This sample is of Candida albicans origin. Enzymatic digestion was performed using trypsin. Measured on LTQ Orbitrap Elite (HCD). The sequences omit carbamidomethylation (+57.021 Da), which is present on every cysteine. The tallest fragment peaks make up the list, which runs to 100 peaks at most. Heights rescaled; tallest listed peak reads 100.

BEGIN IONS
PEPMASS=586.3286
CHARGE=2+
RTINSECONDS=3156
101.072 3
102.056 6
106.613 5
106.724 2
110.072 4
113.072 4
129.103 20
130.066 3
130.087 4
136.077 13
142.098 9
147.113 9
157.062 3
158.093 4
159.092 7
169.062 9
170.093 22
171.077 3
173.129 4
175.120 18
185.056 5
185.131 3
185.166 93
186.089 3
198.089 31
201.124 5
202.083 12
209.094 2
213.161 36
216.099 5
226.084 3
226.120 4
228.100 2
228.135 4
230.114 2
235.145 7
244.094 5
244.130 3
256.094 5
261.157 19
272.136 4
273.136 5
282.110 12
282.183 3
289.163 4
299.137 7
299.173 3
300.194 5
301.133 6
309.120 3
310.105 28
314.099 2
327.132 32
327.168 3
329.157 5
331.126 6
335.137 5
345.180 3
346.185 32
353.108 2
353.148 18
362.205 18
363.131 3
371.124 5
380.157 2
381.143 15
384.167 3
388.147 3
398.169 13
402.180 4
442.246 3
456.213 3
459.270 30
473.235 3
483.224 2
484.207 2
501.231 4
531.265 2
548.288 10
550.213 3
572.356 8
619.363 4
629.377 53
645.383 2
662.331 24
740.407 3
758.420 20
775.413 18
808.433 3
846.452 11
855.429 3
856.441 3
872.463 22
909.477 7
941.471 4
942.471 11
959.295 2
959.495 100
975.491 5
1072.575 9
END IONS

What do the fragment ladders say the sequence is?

Precursor m/z = 586.3286, charge = 2+, neutral mass = 1170.643 Da.

y ladder, starting at 19.018 for water plus a proton, read from the C-terminus:
y1 175.120: +156.102 = R
y2 289.163: +114.043 = N
y3 346.185: +57.022 = G
y4 459.270: +113.085 = L/I
y5 572.356: +113.086 = L/I
y6 629.377: +57.021 = G
y7 758.420: +129.043 = E
y8 872.463: +114.043 = N
y9 959.495: +87.032 = S
y10 1072.575: +113.080 = L/I
From the end of the y ladder to the whole peptide (MH+): 99.07 = V

b series (read from the N-terminus; start 1.007, a proton):
b2 213.161: +212.154 = a gap (could be L/I + V, in either order)
b3 300.194: +87.033 = S

The matched sequence, VLSNEGLIGNR, has a theoretical mass of 1170.636 Da. The mass differences alone cannot distinguish L from I.

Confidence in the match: 99%
Fragment matches: 102.06 -> immonium E, 158.09 -> y1-NH3, 173.13 -> int. LS-CO, 175.12 -> y1, 185.17 -> a2, 201.12 -> int. LS, 202.08 -> int. SN, 213.16 -> b2, 216.10 -> int. NE-CO, 226.08 -> int. NE-H2O, 244.09 -> int. NE, 272.14 -> y2-NH3, 282.18 -> b3-H2O, 289.16 -> y2, 300.19 -> b3, 329.16 -> y3-NH3, 331.13 -> int. SNE, 346.19 -> y3, 388.15 -> int. SNEG, 442.25 -> y4-NH3, 459.27 -> y4, 572.36 -> y5, 629.38 -> y6, 740.41 -> y7-H2O, 758.42 -> y7, 855.43 -> y8-NH3, 872.46 -> y8, 942.47 -> y9-NH3, 959.50 -> y9, 1072.58 -> y10